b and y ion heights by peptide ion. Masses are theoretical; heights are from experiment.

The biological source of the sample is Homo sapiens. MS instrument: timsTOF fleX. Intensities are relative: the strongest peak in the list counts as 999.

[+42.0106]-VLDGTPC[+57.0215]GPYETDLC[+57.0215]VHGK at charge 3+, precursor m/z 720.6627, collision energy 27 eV
816.861 [999] [y14^2]
939.424 [454] [b9]
1447.605 [236] [b13]

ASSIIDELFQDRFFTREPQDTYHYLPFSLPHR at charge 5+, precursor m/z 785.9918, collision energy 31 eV
359.193 [738] [b4]
409.231 [868] [y3]
472.277 [701] [b5]
609.347 [583] [y5]
756.415 [999] [y6]
829.430 [773] [b8]
853.468 [523] [y7]

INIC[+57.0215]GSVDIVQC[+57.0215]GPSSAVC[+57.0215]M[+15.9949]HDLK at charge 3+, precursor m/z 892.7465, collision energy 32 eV
501.249 [436] [b4]
744.371 [357] [b7]
803.345 [531] [y14^2]
859.398 [222] [b8]
989.454 [278] [y8]
1088.495 [500] [y20^2]
1168.510 [999] [y21^2]
1209.021 [246] [b22^2]
1225.053 [166] [y22^2]

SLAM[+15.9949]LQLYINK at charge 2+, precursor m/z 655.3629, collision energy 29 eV
419.196 [449] [b4]
532.280 [449] [b5]
537.303 [240] [y4]
650.387 [70] [y5]
660.339 [643] [b6]
773.423 [426] [b7]
778.446 [999] [y6]
936.486 [410] [b8]

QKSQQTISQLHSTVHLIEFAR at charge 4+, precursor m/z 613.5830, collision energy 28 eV
344.193 [373] [b3]
443.251 [999] [y7^2]
522.267 [336] [y4]
635.351 [541] [y5]
640.341 [411] [b11^2]
655.354 [943] [y11^2]
783.915 [514] [b14^2]
819.442 [700] [y14^2]
1172.642 [607] [y10]

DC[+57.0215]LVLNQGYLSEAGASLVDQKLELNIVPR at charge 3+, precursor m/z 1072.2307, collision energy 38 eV
389.149 [485] [b3]
601.301 [785] [b5]
662.883 [899] [y11^2]
712.417 [814] [y12^2]
715.344 [300] [b6]
843.403 [642] [b7]
1158.134 [342] [y21^2]
1176.572 [157] [b10]
1186.645 [999] [y22^2]
1263.604 [285] [b11]
1307.695 [671] [y24^2]
1470.314 [571] [y27^2]

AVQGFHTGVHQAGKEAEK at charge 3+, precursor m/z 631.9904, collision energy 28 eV
299.171 [571] [b3]
503.261 [636] [b5]
577.302 [999] [y11^2]
581.791 [234] [b11^2]
661.352 [558] [y6]
696.355 [726] [y13^2]
732.389 [610] [y7]
741.368 [415] [b7]
769.889 [765] [y14^2]
774.389 [934] [b15^2]
798.389 [765] [b8]
798.400 [726] [y15^2]
809.908 [350] [b16^2]
860.447 [739] [y8]
862.429 [779] [y16^2]
874.429 [337] [b17^2]

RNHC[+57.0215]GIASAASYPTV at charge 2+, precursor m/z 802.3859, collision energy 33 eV
316.187 [809] [y3]
479.250 [999] [y4]
566.282 [557] [y5]
637.319 [152] [y6]
738.346 [316] [b6]
795.388 [126] [y8]
809.384 [341] [b7]
896.416 [253] [b8]
967.453 [341] [b9]
979.509 [619] [y10]
1038.490 [594] [b10]
1125.522 [379] [b11]
1196.562 [860] [y12]
1288.585 [329] [b12]